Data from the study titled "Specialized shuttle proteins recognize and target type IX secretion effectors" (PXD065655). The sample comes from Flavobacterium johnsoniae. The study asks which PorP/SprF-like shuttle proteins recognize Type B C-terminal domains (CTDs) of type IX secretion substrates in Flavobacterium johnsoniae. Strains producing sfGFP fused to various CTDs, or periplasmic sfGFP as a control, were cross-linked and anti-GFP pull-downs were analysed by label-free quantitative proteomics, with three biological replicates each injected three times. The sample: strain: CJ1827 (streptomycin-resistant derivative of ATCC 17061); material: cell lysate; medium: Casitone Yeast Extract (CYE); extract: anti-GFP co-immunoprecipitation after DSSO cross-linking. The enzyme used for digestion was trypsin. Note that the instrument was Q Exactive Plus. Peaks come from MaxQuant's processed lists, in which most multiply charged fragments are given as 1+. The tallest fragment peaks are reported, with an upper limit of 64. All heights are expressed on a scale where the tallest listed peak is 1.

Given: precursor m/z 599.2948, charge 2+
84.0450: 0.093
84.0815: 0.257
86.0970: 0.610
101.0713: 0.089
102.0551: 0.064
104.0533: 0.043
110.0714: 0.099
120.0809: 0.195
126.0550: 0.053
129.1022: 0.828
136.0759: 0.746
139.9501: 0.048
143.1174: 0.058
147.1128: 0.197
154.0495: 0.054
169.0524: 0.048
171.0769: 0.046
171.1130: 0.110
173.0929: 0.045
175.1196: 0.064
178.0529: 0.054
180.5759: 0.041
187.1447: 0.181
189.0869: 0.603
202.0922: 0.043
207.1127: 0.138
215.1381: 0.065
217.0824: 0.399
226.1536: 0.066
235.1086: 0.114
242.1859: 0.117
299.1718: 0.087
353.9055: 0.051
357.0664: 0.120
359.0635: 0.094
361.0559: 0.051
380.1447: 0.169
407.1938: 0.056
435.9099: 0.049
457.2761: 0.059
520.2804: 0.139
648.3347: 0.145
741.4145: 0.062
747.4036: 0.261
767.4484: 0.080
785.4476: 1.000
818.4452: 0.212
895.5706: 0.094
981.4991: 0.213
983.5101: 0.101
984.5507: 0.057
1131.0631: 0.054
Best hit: SEYAVQLMEK (almost certain, 99%)
PTMs: none; Formula: C52H84N12O18S; Calculated mass: 1196.5747 Da; Precursor mass error: +0.3 ppm; Matched intensity: 65%; Source protein: Small ribosomal subunit protein uS4 (rpsD, A5FN16); Position in protein: 46-55; Species: Flavobacterium johnsoniae; Measured neutral mass: 1196.575 Da; Residues the ladder does not order: S1-E2, M8-E9
Fragment annotation:
84.0450,Imm-E-H2O
84.0815,Imm-K-NH3
86.0970,Imm-L/I
101.0713,Imm-Q
102.0551,Imm-E
104.0533,Imm-M
129.1022,y1-H2O
136.0759,Imm-Y
143.1174,int(AV-CO)
147.1128,y1
171.1130,int(AV)
189.0869,a2
207.1127,int(YA-CO)
217.0824,b2
235.1086,int(YA)
299.1718,int(AVQ)
380.1447,b3
407.1938,y3
520.2804,y4
648.3347,y5
747.4036,y6
818.4452,y7
981.4991,y8